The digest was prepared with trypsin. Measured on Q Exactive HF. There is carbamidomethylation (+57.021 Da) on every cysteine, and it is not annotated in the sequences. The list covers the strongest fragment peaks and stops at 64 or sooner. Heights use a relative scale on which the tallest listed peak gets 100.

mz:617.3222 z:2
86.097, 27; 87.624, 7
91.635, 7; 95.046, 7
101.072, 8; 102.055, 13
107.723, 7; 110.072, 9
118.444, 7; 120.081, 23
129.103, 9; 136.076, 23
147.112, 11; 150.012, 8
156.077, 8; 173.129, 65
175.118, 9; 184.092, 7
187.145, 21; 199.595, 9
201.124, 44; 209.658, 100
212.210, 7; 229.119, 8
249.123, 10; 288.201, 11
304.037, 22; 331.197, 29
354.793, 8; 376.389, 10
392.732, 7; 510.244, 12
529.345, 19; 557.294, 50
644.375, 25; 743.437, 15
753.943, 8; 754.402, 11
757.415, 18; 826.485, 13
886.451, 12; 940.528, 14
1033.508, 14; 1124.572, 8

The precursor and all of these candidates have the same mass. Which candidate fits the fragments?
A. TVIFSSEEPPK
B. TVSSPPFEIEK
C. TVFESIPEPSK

Option C, TVFESIPEPSK. The matched b and y ions number 3 for A, 3 for B and 7 for C.

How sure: 0.99
Marked peaks:
mz,ion
86.10,immonium L/I
102.06,immonium E
120.08,immonium F
129.10,y1-H2O
147.11,y1
173.13,a2
201.12,b2
331.20,y3
557.29,y5
757.42,y7
886.45,y8
1033.51,y9